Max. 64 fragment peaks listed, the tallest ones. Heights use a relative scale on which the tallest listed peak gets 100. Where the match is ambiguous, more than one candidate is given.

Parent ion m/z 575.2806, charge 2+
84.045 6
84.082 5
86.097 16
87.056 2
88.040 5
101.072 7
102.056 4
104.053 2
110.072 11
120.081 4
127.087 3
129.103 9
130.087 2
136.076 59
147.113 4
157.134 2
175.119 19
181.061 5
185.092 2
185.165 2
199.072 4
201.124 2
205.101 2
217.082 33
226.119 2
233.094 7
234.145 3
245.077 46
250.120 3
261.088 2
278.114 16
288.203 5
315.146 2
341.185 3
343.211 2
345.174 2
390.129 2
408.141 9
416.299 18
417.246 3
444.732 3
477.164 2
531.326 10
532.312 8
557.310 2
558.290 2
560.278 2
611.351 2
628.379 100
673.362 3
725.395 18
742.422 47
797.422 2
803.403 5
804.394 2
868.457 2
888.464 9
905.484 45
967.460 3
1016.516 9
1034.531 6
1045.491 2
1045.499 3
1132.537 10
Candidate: DEYNPDKLR
Est. probability: 0.99
Ion assignments: y5 = 628.379, imm(Y) = 136.076, y6 = 742.422, b2 = 245.077, y7 = 905.484, a2 = 217.082, y1 = 175.119, y6-NH3 = 725.395, y3 = 416.299, int YN = 278.114, imm(L/I) = 86.097, y4 = 531.326, y8-H2O = 1016.516, b3 = 408.141, y7-NH3 = 888.464, imm(E-H2O) = 84.045, y8 = 1034.531, imm(K-NH3) = 84.082, y2 = 288.203, a1 = 88.040, imm(E) = 102.056, int YN-CO = 250.120, int PDK = 341.185, y7-NH3++ = 444.732, imm(N) = 87.056, y5-NH3 = 611.351, b3-H2O = 390.129

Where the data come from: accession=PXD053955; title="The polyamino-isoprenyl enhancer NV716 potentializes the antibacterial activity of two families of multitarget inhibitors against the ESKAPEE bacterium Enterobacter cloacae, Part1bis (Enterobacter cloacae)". Origin (species): Enterobacter cloacae. Experimental condition: strain: ATCC 23355; material: cell lysate; extract: streptavidin enrichment of click-labelled proteins. Digestion was done with trypsin. Spectra from Q Exactive Plus. Fragments with a clear isotope pattern were recalculated as singly charged ions.